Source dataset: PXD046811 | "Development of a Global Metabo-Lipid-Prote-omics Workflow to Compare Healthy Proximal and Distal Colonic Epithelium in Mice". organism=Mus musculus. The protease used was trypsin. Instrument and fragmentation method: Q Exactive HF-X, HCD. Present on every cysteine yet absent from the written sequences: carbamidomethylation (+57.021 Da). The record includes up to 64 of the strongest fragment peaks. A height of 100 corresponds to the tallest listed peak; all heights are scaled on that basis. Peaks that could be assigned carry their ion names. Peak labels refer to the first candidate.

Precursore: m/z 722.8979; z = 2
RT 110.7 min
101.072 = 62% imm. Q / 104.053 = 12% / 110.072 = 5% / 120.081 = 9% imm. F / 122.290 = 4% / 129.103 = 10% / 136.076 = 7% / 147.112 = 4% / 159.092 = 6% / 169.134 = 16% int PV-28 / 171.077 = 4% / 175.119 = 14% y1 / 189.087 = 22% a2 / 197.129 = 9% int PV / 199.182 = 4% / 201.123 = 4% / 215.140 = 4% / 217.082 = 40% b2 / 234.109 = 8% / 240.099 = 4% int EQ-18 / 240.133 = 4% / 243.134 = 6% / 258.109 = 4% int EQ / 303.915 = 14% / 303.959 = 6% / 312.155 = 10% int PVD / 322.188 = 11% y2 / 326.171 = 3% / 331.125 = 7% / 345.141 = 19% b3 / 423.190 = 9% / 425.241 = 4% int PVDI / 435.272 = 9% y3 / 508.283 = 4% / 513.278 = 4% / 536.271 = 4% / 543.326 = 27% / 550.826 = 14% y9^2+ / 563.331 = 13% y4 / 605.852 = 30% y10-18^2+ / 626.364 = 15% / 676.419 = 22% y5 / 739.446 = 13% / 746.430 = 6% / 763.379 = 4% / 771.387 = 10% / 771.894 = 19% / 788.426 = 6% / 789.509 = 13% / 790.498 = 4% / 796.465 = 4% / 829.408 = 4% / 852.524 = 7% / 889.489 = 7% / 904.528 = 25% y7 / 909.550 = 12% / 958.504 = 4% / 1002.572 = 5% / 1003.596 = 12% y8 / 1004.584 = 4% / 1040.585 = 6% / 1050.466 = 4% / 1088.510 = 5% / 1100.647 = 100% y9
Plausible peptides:
#1 SEQPVDILQIFR | very high
PTMs: none
Monoisotopic mass: 1443.7722 Da
Share of listed intensity explained: 59%
Bond coverage: 9 of 11
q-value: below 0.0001
Measured neutral mass: 1443.781 Da
Order not shown by the fragments: S1-E2, D6-I7